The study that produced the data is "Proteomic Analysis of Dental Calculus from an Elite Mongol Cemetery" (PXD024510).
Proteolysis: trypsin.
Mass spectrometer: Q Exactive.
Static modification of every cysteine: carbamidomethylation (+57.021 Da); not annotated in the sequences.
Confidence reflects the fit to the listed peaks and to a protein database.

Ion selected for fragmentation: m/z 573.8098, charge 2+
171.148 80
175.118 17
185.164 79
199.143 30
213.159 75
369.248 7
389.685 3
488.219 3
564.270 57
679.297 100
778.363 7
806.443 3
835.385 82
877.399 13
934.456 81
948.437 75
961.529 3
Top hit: IVVGVDGSSSAR
Confidence in the match: 0.99
Formula: C47H83N15O18; Calculated monoisotopic mass: 1145.6041 Da; Error: +0.9 ppm; Bond coverage: 6 of 11; Precursor neutral mass: 1145.605 Da; Order not fixed by the main ion series: I1-V2, G7-A11
Fragment assignments: {"171.148": "internal VV-28", "175.118": "y1", "185.164": "a2", "199.143": "internal VV", "213.159": "b2", "369.248": "b4", "389.685": "y8(2+)", "564.270": "y6", "679.297": "y7", "778.363": "y8", "835.385": "y9", "934.456": "y10"}